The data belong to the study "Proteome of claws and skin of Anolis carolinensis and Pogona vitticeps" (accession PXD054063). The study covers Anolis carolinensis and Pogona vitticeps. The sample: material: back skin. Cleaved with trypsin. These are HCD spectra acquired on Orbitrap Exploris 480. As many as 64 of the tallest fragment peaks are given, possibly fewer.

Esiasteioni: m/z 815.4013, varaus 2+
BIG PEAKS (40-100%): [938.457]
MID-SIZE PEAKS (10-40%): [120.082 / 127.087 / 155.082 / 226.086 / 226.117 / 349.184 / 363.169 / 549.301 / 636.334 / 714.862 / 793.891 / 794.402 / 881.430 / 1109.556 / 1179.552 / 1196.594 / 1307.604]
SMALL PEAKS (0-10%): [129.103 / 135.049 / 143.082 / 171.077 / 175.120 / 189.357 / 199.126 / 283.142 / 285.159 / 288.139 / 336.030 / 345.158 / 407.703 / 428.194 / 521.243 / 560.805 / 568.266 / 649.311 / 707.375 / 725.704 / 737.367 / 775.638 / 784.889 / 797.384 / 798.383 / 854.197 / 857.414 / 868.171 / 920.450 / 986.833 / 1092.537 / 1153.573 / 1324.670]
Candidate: ASFGASK[+43.0058]GSSASSISSR [probable, 90%]
Modified residues: carbamylation on K7; Monoisotopic mass: 1628.7754 Da; Error: +7.7 ppm; Share of listed intensity explained: 56%; Backbone bonds with an ion: 12 of 16; Species: Pogona vitticeps; Observed mass: 1628.788 Da
Peak assignments: y1 = 175.12, y3 = 349.18, y5 = 549.30, y6 = 636.33, y7 = 707.38, y8 = 794.40, y9 = 881.43, y10 = 938.46, y11 = 1109.56, y12 = 1196.59, y14 = 1324.67, b4 = 363.17, b6 = 521.24, y10-H2O = 920.45, y11-NH3 = 1092.54, y12-NH3 = 1179.55, b3-H2O = 288.14, b4-H2O = 345.16, immonium F = 120.08